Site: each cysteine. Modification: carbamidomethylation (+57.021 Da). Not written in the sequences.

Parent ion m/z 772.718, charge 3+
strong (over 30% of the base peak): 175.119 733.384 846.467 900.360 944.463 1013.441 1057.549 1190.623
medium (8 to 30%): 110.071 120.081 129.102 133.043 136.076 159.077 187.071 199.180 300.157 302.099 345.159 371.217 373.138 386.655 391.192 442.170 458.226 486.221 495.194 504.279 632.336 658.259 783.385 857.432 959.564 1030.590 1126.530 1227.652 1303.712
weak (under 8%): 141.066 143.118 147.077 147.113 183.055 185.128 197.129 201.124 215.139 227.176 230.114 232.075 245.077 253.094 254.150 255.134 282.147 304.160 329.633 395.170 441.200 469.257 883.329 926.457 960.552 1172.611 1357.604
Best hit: HDQNYNQLLCALITQISER [confident]
Matched intensity: 61%
Cleavages seen: 16 of 18
Order not shown by the fragments: H1-D2, Q3-N4
Annotated peaks: 110.071 (Imm-H), 133.043 (Imm-C(cam)), 136.076 (Imm-Y), 175.119 (y1), 185.128 (int(AL)), 197.129 (int(IT-H2O)), 199.180 (int(LL-CO)), 201.124 (int(IS)), 215.139 (int(IT)), 227.176 (int(LL)), 230.114 (int(TQ)), 232.075 (int(CA)), 253.094 (b2), 304.160 (y2), 329.633 (b5++), 345.159 (int(LCA)), 386.655 (b6++), 391.192 (y3), 442.170 (b7-NH3++), 458.226 (int(QISE)), 495.194 (b4), 504.279 (y4), 632.336 (y5), 658.259 (b5), 733.384 (y6), 783.385 (b13-H2O++), 846.467 (y7), 883.329 (b7-NH3), 900.360 (b7), 959.564 (y8), 1013.441 (b8), 1030.590 (y9), 1126.530 (b9), 1172.611 (y10-H2O), 1190.623 (y10), 1303.712 (y11), 1357.604 (b11)

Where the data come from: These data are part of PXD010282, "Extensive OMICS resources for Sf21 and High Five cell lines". The study's record names Spodoptera frugiperda and Trichoplusia ni. Conditions of this sample: strain: Sf21; material: cells; extract: tryptic peptides, high pH reversed-phase prefractionated; method: MaxQuant Andromeda peak list, HCD FTMS. Proteins were subjected to digestion with trypsin. Multiply charged fragments may be listed at their singly charged m/z, since the data were charge-deconvoluted.